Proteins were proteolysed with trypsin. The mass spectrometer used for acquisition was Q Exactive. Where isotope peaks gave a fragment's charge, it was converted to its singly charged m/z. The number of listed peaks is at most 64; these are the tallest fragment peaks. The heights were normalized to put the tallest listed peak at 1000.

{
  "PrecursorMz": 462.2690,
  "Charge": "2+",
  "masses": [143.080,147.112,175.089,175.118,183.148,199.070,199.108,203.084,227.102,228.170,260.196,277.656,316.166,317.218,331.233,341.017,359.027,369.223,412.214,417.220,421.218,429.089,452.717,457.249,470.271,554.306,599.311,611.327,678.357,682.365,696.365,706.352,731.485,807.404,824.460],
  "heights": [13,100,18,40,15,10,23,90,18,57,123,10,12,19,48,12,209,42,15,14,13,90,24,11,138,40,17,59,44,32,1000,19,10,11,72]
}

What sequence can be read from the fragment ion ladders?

Neutral mass 922.523 Da (precursor m/z 462.2690, 2+).

We read the y series from the C-terminus, starting from water plus a proton (19.018):
y1 175.118: +156.100 = R
y3 369.223: +194.105 = perhaps P + P
y4 470.271: +101.048 = T
y5 599.311: +129.040 = E
y6 696.365: +97.054 = P
y7 824.460: +128.095 = K
How far from the last y ion to MH+? 99.07 = V

These singly charged ions give only part of the sequence: VKPET[194.105 Da]R.

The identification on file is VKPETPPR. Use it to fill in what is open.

The gap of 194.105 is PP, calculated 194.106.
Whole peptide: calculated 922.524 Da, measured 922.523.

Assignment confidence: almost certain, 99%
Labelled peaks: 175.118 y1 | 369.223 y3 | 470.271 y4 | 599.311 y5 | 696.365 y6 | 824.460 y7 | 228.170 b2 | 678.357 y6-H2O | 199.108 internal TP | 227.102 internal PE